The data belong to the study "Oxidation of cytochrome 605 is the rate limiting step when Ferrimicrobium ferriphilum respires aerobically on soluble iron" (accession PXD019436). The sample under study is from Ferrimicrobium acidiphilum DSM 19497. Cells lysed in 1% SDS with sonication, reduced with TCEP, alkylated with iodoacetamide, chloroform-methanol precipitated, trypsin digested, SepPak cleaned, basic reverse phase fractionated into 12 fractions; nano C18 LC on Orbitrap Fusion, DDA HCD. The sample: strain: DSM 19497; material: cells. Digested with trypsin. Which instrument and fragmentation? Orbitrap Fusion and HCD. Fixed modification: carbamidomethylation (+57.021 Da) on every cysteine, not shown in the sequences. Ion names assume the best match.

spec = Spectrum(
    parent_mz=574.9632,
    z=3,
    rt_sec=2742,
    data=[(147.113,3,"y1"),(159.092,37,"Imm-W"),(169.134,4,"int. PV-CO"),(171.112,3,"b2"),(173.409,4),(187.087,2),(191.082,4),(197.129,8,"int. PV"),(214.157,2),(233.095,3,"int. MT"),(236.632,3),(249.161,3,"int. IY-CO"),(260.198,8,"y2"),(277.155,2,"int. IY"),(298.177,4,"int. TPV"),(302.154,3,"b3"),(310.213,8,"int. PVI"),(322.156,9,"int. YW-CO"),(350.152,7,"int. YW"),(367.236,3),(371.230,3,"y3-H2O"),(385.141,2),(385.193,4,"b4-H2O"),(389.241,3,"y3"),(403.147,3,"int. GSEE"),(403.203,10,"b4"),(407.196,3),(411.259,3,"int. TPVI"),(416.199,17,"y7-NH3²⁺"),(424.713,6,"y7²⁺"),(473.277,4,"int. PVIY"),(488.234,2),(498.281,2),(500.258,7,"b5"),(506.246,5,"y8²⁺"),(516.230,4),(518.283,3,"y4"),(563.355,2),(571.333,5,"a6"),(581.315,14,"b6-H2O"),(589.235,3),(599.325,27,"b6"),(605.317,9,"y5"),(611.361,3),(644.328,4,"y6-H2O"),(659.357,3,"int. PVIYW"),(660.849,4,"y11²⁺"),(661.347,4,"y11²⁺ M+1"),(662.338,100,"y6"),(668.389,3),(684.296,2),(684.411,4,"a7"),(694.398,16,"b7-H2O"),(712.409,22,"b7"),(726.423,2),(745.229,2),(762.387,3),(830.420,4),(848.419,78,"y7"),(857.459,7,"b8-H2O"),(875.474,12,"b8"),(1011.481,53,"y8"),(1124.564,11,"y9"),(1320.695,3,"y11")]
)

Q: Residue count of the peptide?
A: Residues: 15.

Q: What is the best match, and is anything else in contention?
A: LGMTPVIYWGSEELK, probability 99%

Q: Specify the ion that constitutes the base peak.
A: The ion y6 accounts for m/z 662.338: the last 6 residues (GSEELK), charge 1+.